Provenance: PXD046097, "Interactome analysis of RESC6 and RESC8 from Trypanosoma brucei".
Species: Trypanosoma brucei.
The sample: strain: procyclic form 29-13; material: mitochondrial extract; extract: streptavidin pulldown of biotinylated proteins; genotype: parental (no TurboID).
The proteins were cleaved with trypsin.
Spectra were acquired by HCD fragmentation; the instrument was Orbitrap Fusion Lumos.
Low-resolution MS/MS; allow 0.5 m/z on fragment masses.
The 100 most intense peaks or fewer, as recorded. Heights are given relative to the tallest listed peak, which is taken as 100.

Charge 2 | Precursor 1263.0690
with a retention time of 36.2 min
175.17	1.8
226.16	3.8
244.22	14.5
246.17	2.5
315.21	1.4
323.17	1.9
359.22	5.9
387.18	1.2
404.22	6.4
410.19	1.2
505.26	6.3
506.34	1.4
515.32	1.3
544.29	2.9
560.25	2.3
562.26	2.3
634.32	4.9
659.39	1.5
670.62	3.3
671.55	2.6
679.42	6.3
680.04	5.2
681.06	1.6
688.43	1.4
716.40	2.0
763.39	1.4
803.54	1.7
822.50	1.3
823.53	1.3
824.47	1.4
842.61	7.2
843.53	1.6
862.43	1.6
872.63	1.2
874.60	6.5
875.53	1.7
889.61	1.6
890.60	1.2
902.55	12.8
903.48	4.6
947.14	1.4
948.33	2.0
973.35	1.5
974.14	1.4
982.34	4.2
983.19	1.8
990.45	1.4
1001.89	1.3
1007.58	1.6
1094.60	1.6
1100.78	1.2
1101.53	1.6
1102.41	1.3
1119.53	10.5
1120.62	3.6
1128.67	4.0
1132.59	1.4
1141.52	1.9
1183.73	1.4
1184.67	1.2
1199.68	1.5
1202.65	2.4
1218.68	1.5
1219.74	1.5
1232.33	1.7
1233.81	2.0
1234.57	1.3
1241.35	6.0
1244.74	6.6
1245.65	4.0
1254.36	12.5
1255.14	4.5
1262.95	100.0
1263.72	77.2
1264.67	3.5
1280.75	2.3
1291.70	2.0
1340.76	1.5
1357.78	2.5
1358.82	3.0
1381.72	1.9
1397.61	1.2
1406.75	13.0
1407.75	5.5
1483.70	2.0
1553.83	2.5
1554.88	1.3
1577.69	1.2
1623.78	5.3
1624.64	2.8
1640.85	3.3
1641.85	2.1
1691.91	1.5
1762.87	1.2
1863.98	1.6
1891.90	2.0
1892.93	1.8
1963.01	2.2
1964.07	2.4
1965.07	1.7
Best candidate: TTRPPYSVPEYDGNNAEETC(cam)PK (very strong)
Modified residues: carbamidomethylation on C20
Elemental formula: C107H161N29O40S
Calculated mass: 2524.1176 Da
Error: +2.3 ppm
Explained intensity: 32%
Backbone bonds with an ion: 14 of 21
Source protein: Flagellum targeting protein kharon1 (Tb10.6k15.1500, Q38A80)
Precursor neutral mass: 2524.123 Da
Ion assignments: 244.22 [y2] | 404.22 [y3] | 505.26 [y4] | 634.32 [y5] | 763.39 [y6] | 948.33 [y8] | 1119.53 [y10] | 1234.57 [y11] | 1397.61 [y12] | 1623.78 [y14] | 359.22 [b3] | 716.40 [b6] | 803.54 [b7] | 902.55 [b8] | 1128.67 [b10] | 1291.70 [b11] | 1406.75 [b12] | 1577.69 [b14] | 1691.91 [b15] | 1762.87 [b16] | 1891.90 [b17] | 1141.52 [b20²⁺] | 226.16 [y2-H2O] | 387.18 [y3-NH3] | 1101.53 [y10-H2O] | 175.17 [a2] | 688.43 [a6] | 874.60 [a8] | 1254.36 [parent-H2O²⁺] | 506.34 [y4 13C] | 903.48 [b8 13C] | 1120.62 [y10 13C] | 1407.75 [b12 13C] | 1624.64 [y14 13C] | 1892.93 [b17 13C]